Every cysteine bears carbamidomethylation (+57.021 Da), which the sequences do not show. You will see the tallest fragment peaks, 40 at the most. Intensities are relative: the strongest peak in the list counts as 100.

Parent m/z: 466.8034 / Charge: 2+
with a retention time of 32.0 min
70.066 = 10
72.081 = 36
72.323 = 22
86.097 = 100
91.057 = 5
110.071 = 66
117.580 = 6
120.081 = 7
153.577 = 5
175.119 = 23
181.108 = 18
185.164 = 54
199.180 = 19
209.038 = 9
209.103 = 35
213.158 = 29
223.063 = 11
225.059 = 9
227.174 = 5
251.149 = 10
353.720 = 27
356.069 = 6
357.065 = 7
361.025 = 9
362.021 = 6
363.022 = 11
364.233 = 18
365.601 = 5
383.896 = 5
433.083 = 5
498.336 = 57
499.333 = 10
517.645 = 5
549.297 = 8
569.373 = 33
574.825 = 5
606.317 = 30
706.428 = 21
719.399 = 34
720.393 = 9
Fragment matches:
175.119,y1
498.336,y4
569.373,y5
706.428,y6
353.720,y6^2
227.174,b2
364.233,b3
199.180,a2
181.108,HA-28 internal
209.103,HA internal
251.149,LH internal
70.066,immonium P
86.097,immonium L/I
110.071,immonium H
Interpretation: ILHAPILR
How sure: very likely
Mods: none
Error: -4.8 ppm
Intensity explained: 56%
Cleavages seen: 4 of 7
Neutral mass: 931.592 Da
Stretches of unproven order: P5-L7

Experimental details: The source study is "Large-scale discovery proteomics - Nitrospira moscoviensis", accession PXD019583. Sampled organism(s): Nitrospira moscoviensis. The sample: run type: fraction series; strain: M-1; genome: NZ_CP011801.1; material: cells; medium: NOB mineral salts medium with nitrite; setting: membrane bioreactor, steady state; extract: soluble protein fraction, high pH reversed-phase fractionated; fraction: high pH fraction 7. Protease for the digest: trypsin. Mass spectrometer used: Q Exactive.